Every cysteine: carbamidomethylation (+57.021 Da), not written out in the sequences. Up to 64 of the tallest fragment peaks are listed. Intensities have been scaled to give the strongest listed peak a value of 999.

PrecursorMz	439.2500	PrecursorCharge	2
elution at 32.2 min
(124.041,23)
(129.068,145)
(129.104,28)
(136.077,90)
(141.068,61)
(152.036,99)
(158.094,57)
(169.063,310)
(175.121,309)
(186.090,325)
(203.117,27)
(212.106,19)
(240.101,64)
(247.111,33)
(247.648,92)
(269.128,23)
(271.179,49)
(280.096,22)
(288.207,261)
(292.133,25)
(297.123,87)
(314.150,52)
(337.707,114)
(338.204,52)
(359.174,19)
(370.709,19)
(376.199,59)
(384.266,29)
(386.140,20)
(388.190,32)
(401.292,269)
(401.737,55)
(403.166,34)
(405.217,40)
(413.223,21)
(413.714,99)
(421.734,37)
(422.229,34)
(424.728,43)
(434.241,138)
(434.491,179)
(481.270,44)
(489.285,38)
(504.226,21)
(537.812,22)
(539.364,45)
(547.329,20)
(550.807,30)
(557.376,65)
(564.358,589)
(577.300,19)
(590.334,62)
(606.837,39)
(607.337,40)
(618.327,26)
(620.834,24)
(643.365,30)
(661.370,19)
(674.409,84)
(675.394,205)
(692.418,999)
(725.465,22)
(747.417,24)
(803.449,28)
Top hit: GQQYLLR
Estimated probability: 0.99
PTMs: none; Elemental formula: C39H64N12O11; Calculated monoisotopic mass: 876.4818 Da; Share of listed intensity explained: 63%; Source protein: Gamma-crystallin C (CRYGC, P07315); Residues: 53-59; Measured neutral mass: 876.485 Da; Residues the ladder does not order: G1-Q2
Identified fragments: y1 (175.12), y2 (288.21), y3 (401.29), y4 (564.36), y5 (692.42), b2 (186.09), b3 (314.15), y2-NH3 (271.18), y3-NH3 (384.27), y4-NH3 (547.33), y5-NH3 (675.39), y6-NH3 (803.45), b2-NH3 (169.06), b3-NH3 (297.12), a2 (158.09), int. QY (292.13), int. QYL (405.22), imm. Y (136.08)

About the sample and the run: Sample organism: Homo sapiens. Dissociation method: HCD.